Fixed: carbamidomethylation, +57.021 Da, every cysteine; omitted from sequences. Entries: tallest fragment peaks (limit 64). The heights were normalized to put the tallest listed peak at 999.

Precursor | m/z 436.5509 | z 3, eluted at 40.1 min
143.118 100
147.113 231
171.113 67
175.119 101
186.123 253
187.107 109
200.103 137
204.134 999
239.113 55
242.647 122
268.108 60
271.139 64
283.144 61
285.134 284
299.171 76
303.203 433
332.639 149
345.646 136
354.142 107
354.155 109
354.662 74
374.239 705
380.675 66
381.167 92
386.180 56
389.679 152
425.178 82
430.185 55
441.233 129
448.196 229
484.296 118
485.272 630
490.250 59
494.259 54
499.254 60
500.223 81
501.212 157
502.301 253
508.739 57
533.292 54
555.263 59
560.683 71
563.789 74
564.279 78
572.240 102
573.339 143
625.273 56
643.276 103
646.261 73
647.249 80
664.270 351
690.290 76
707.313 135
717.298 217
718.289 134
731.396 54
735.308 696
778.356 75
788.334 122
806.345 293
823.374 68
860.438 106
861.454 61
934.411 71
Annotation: y1 (147.11) | y2 (204.13) | y3 (303.20) | y4 (374.24) | y5 (502.30) | y6 (573.34) | y9 (860.44) | y10(2+) (499.25) | b3 (448.20) | b5 (664.27) | b5(2+) (332.64) | b6 (735.31) | b7 (806.35) | b8 (934.41) | y2-H2O (186.12) | y2-NH3 (187.11) | y5-NH3 (485.27) | y10-H2O(2+) (490.25) | y11-H2O(2+) (563.79) | y11-NH3(2+) (564.28) | b3-H2O (430.19) | b5-H2O (646.26) | b6-H2O (717.30) | b7-H2O (788.33) | a2 (283.14) | a6 (707.31) | a7 (778.36) | int AV-CO (143.12) | int AV (171.11) | int AQ (200.10) | int HT (239.11) | int AAQ (271.14) | int FH (285.13) | int QAV (299.17) | int HTD (354.14) | int FHT (386.18) | int HTDA (425.18) | int FHTD (501.21)
Top candidate: YFHTDAAQAVGK, probability 99%
Modified residues: none
Elemental formula: C59H86N16O18
Mass error: +0.2 ppm
Explained intensity: 78%
Protein match: Cysteine desulfurase (NFS1, Q9Y697)
Taxon: Homo sapiens
Measured neutral mass: 1306.631 Da
Stretches of unproven order: Y1-F2, T4-D5

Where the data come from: Sample from Homo sapiens. Fragmentation was carried out by HCD.